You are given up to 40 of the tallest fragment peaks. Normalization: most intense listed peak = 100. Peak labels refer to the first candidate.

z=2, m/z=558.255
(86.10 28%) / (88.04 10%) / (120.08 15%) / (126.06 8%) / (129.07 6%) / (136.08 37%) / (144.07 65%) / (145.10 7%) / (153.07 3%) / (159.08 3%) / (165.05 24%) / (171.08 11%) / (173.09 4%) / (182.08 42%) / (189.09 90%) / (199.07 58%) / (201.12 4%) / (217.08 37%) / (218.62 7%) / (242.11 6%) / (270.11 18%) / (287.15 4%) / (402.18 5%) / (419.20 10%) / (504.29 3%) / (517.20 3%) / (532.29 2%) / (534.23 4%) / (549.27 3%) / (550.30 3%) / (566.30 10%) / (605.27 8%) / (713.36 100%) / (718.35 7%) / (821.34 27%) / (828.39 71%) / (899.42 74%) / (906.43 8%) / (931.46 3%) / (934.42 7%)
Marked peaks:
  182.08 y1 +Y
  566.30 y4 +RDL
  713.36 y5 +F
  828.39 y6 +D
  899.42 y7 +A
  217.08 b2 +DT
  821.34 b7
  934.42 b8 +L
  549.27 y4-NH3
  199.07 b2-H2O
  270.11 b3-H2O
  88.04 a1
  189.09 a2
  906.43 a8
  145.10 internal TA-CO
  173.09 internal TA
  419.20 internal DFR
  532.29 internal FRDL
  534.23 internal DFRD
  86.10 immonium L/I
  120.08 immonium F
  136.08 immonium Y
Potential peptides:
- DTADFRDLY	99%
Modifications: none
Calculated monoisotopic mass: 1114.4931 Da
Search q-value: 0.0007
Protein's organism: Homo sapiens
Precursor neutral mass: 1114.495 Da

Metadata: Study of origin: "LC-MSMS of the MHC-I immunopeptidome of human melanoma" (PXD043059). Derived from Homo sapiens. Recorded for this sample: extract: MHC class I immunoprecipitated peptides. Prep note: protease digestion skipped. Spectrometer: orbitrap.